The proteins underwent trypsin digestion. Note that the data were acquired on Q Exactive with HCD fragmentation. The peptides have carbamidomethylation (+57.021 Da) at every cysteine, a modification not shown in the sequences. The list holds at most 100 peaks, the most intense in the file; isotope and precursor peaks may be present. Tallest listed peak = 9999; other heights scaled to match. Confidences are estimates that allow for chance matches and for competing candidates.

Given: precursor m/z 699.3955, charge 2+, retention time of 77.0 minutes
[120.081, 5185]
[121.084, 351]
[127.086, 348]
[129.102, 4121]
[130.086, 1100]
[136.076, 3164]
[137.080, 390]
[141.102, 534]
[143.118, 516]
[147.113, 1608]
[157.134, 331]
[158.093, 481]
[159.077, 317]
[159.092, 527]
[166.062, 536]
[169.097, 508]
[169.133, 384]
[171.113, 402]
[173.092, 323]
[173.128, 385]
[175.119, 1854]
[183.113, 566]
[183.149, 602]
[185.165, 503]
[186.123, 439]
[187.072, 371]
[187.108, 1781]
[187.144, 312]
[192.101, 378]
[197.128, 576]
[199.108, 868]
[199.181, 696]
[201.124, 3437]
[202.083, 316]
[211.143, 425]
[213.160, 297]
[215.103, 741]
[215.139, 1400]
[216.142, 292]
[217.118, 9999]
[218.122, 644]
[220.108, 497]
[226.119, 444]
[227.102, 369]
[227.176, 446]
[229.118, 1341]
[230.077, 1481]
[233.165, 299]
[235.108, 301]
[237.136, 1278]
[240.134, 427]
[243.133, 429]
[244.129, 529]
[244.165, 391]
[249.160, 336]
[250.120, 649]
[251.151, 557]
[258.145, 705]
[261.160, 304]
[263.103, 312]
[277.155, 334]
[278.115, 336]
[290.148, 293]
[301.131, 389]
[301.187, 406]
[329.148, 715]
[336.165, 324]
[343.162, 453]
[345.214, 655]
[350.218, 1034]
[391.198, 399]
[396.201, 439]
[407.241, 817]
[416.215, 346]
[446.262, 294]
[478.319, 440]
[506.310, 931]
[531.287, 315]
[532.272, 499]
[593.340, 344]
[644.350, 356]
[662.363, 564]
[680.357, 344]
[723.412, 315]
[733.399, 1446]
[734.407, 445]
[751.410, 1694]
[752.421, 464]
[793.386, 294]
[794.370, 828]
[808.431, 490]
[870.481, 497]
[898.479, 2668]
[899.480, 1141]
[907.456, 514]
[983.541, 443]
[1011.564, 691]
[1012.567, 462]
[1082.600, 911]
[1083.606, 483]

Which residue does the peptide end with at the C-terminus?
T (threonine).

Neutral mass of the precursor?
The expression (m/z − 1.00728) × 2 evaluates to 1396.776 Da.

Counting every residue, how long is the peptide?
Residues: 14.

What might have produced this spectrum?
VHLGVSSAFLAVPT
Probability correct: 99%

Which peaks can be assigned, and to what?
120.081 (immonium F), 121.084 (immonium F isotope), 199.108 (y2-H2O), 217.118 (y2), 218.122 (y2 isotope), 226.119 (GVS-H2O internal), 237.136 (b2), 244.129 (GVS internal), 350.218 (b3), 407.241 (b4), 506.310 (b5), 593.340 (b6), 662.363 (b7-H2O), 723.412 (a8), 733.399 (b8-H2O), 734.407 (b8-H2O isotope), 751.410 (b8), 870.481 (a9), 898.479 (b9), 899.480 (b9 isotope), 1011.564 (b10), 1012.567 (b10 isotope), 1082.600 (b11), 1083.606 (b11 isotope)

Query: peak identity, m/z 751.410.
m/z 751.410 represents b8, namely the first 8 residues (VHLGVSSA), charge 1+.

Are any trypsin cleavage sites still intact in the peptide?
No site was missed.

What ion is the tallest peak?
m/z 217.118 = y2; the last 2 residues (PT), charge 1+.

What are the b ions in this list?
b2, b3, b4, b5, b6, b8, b9, b10 and b11.